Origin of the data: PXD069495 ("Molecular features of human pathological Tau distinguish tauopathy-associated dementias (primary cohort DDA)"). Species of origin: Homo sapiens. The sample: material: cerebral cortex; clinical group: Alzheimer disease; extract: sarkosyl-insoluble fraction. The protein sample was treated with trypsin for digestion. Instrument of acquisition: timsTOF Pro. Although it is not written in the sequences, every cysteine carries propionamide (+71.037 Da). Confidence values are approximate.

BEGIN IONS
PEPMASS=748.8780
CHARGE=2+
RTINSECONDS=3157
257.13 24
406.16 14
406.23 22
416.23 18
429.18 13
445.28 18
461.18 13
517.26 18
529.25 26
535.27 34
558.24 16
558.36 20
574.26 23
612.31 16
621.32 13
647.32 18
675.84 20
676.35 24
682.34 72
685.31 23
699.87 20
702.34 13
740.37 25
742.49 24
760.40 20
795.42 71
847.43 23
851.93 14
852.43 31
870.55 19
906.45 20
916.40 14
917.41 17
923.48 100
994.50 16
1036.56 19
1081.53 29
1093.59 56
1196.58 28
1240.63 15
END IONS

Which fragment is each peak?
257.13 = b3 | 406.23 = y4 | 461.18 = b5 | 517.26 = y5-H2O | 535.27 = y5 | 574.26 = b6 | 612.31 = y11-NH3^2 | 675.84 = y12-H2O^2 | 676.35 = y12-H2O^2 iso1 | 682.34 = y6 | 740.37 = precursor-NH3^2 | 795.42 = y7 | 906.45 = y8-NH3 | 923.48 = y8 | 1036.56 = y9 | 1093.59 = y10 | 1240.63 = y11

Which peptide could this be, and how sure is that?
  AGQM[+15.9949]GIQLFETSAK (secure)

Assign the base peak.
The ion observed at m/z 923.48 is y8. It represents the last 8 residues (QLFETSAK), charge 1+.

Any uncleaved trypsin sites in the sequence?
There are none.

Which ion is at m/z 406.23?
The ion y4 accounts for m/z 406.23: the last 4 residues (TSAK), charge 1+.

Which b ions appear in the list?
b3, b5 and b6.